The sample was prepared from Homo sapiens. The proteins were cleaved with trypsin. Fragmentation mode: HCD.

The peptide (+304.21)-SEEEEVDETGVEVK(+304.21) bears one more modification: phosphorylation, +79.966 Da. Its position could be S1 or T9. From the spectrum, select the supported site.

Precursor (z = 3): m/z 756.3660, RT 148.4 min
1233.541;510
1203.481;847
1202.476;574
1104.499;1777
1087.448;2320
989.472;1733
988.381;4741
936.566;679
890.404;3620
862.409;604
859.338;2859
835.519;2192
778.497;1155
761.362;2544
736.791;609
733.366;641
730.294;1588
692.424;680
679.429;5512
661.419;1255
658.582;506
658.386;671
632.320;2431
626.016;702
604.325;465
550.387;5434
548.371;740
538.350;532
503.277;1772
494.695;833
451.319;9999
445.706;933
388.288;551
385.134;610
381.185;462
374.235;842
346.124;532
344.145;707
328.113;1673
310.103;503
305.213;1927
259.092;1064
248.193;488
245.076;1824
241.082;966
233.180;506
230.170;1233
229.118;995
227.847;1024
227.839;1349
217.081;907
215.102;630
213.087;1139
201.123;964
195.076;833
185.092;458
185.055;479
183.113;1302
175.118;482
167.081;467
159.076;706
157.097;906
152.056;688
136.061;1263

The modification lies on S1, hence (+304.21)-S(+79.97)EEEEVDETGVEVK(+304.21). With the modification on S1 there is a fit to b4 at 859.338, b5 at 988.381 and b6 at 1087.448; with it on T9 there is not.

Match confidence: 0.99
Peaks accounted for: 157.097 = int GV; 159.076 = int TG; 201.123 = int EV-28; 215.102 = int VD; 217.081 = int DE-28; 229.118 = int EV; 241.082 = int EE-18; 245.076 = int DE; 259.092 = int EE; 305.213 = cleaved tag; 328.113 = int DET-18; 344.145 = int EVD; 346.124 = int DET; 451.319 = y1; 503.277 = b2-98; 550.387 = y2; 632.320 = b3-98; 661.419 = y3-18; 679.429 = y3; 730.294 = b3; 761.362 = b4-98; 778.497 = y4; 835.519 = y5; 859.338 = b4; 890.404 = b5-98; 936.566 = y6; 988.381 = b5; 989.472 = b6-98; 1087.448 = b6; 1104.499 = b7-98; 1202.476 = b7; 1203.481 = b7 M+1; 1233.541 = b8-98